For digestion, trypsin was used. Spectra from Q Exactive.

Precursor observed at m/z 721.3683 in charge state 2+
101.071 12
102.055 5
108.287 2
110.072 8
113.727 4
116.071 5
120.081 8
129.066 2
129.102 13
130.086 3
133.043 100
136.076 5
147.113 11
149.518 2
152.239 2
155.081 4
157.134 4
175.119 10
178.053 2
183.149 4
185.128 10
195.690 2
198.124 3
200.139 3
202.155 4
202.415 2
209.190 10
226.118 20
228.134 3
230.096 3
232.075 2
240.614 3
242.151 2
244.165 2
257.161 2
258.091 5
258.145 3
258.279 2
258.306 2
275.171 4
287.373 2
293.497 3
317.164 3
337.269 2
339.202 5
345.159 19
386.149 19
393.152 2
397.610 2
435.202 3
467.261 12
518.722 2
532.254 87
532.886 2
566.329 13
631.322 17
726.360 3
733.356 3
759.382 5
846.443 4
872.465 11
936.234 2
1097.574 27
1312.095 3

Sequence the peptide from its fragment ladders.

The precursor's neutral mass is 1440.722 Da, given m/z 721.3683 and charge 2+.

y ladder as read from the C-terminus, with water plus a proton (19.018) as the base:
y1 147.113: +128.095 = K
y2 275.171: +128.058 = Q
y3 435.202: +160.031 = C(+57.02)
y4 532.254: +97.052 = P
y5 631.322: +99.068 = V
y6 759.382: +128.060 = Q
y7 872.465: +113.083 = L/I
y9 1097.574: +225.109 = a gap, perhaps P + Q
Subtracting the last y ion from MH+: 344.16 = an open gap

The b series is read from the N-terminus and starts from a proton (1.007):
b2 185.128: +184.121 = a gap, perhaps A + L/I
b3 345.159: +160.031 = C(+57.02)

Combined: {184.121}C(cam){225.109}LQVPC(cam)QK. These steps give only the mass of each gap. I and L are not distinguished.

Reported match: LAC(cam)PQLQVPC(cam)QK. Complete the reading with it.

184.121: LA, 184.121 by calculation
225.109: PQ, 225.111 by calculation
Its calculated mass is 1440.722 Da, and the precursor gives 1440.722.

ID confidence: 99%
Ion assignments: 101.071 is Imm-Q | 129.102 is y1-H2O | 130.086 is y1-NH3 | 133.043 is Imm-C(cam) | 147.113 is y1 | 157.134 is a2 | 185.128 is b2 | 257.161 is y2-H2O | 258.145 is y2-NH3 | 275.171 is y2 | 317.164 is a3 | 339.202 is int PQL | 345.159 is b3 | 386.149 is int C(cam)PQ | 435.202 is y3 | 467.261 is int PQLQ | 532.254 is y4 | 566.329 is int PQLQV | 631.322 is y5 | 759.382 is y6 | 872.465 is y7 | 1097.574 is y9